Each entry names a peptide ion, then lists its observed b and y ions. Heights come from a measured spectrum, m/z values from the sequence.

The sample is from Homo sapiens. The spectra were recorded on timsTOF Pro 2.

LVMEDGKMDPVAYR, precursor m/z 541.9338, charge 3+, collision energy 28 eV
213.16 8 b2
338.18 2 y2
344.20 5 b3
360.69 9 y6++
409.22 6 y3
490.26 8 y8++
508.29 5 y4
518.77 10 y9++
576.28 5 y10++
588.27 5 b5
605.34 29 y5
608.29 6 b11++
640.80 8 y11++
645.29 6 b6
706.32 100 y12++
720.37 10 y6
755.86 7 y13++
773.39 3 b7
851.41 7 y7
979.50 5 y8
1019.45 4 b9
1036.52 4 y9
1151.55 3 y10
1280.59 3 y11

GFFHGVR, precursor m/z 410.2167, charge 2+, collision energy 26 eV
274.19 18 y2
331.21 43 y3
468.27 100 y4
489.22 12 b4
546.25 17 b5
615.34 32 y5
645.31 11 b6
762.40 19 y6

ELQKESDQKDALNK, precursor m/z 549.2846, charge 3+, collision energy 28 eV
243.13 27 b2
261.16 14 y2
344.70 8 y6++
371.19 24 b3
374.24 22 y3
408.73 34 y7++
445.28 14 y4
509.76 14 y9++
560.30 73 y5
574.28 57 y10++
601.29 16 b10++
628.33 17 b5
636.81 20 b11++
638.33 59 y11++
688.40 19 y6
693.35 21 b12++
702.36 46 y12++
715.36 10 b6
750.37 25 b13++
758.90 13 y13++
816.46 8 y7
830.39 100 b7
958.45 11 b8
1018.52 14 y9
1086.54 12 b9
1147.56 12 y10

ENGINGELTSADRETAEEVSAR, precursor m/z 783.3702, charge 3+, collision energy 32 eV
301.11 8 b3
333.19 37 y3
414.20 49 b4
528.24 36 b5
561.30 28 y5
585.26 38 b6
631.80 41 y11++
667.32 24 y12++
690.34 16 y6
710.84 43 y13++
761.36 41 y14++
761.38 41 y7
794.37 36 b15++
817.90 70 y15++
827.39 23 b8
829.88 30 b16++
862.43 17 y8
882.42 47 y16++
910.93 70 y17++
967.96 100 y18++
1024.50 41 y19++
1053.01 27 y20++
1087.50 61 b21++

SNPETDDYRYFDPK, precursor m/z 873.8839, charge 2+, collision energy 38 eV
244.17 100 y2
669.32 47 y5
759.28 18 b7
1078.44 67 b9
1448.63 38 y11
1503.60 15 b12
1545.69 15 y12

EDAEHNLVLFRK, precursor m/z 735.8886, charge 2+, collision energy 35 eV
303.21 76 y2
316.11 100 b3
445.16 30 b4
450.28 30 y3
563.37 71 y4
582.22 36 b5
662.43 28 y5
696.26 33 b6
775.52 15 y6
809.34 41 b7
889.56 90 y7
908.41 34 b8
1021.49 7 b9
1026.62 51 y8
1155.66 9 y9
1168.56 8 b10
1226.70 25 y10

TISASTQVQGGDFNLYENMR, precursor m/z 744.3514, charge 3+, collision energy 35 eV
215.14 6 b2
302.17 6 b3
306.16 7 y2
356.66 6 y5++
373.21 12 b4
413.20 8 y6++
420.20 16 y3
460.24 5 b5
470.22 6 y7++
543.76 6 y8++
549.24 45 y4
561.29 10 b6
601.27 5 y9++
629.78 9 y10++
658.29 5 y11++
689.35 18 b7
712.31 100 y5
722.32 23 y12++
771.85 8 y13++
788.41 25 b8
825.39 53 y6
835.88 5 y14++
886.41 8 y15++
916.47 14 b9
929.92 10 y16++
939.44 28 y7
965.44 8 y17++
973.49 2 b10
1008.96 13 y18++
1030.52 3 b11
1086.50 10 y8
1145.54 8 b12
1201.53 5 y9
1258.55 4 y10
1292.61 3 b13
1315.57 8 y11
1406.65 1 b14
1443.63 4 y12
1519.74 3 b15
1542.70 2 y13

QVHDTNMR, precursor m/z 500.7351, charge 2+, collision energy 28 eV
228.13 51 b2
365.19 36 b3
420.20 39 y3
521.25 82 y4
581.27 7 b5
636.28 100 y5
695.31 39 b6
773.34 80 y6
826.35 7 b7
872.40 36 y7

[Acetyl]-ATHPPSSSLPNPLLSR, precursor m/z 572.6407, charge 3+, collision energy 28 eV
398.74 86 y7++
460.73 75 b9++
585.83 100 y11++
633.30 79 b6
634.35 39 y12++
682.88 12 y13++
699.41 53 y6
751.41 70 y14++
771.40 62 b15++
796.47 71 y7
801.93 53 y15++
920.45 72 b9
1228.60 35 b12
1364.75 46 y13

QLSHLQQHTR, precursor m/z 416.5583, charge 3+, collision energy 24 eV
276.17 25 y2
413.23 72 y3
418.22 18 b7++
460.25 39 y7++
486.75 50 b8++
503.76 100 y8++
541.28 56 y4
560.30 44 y9++
579.32 40 b5
669.34 52 y5
782.43 83 y6

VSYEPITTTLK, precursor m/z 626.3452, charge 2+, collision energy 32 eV
361.24 75 y3
479.21 63 b4
563.34 85 y5
773.48 100 y7
891.45 61 b8
902.52 42 y8
1065.58 21 y9
1152.61 38 y10

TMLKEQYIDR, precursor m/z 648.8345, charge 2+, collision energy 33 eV
403.23 49 y3
474.27 40 b4
566.29 26 y4
603.32 72 b5
694.35 54 y5
823.39 100 y6
951.49 79 y7
1064.57 42 y8
1122.55 24 b9
1195.61 31 y9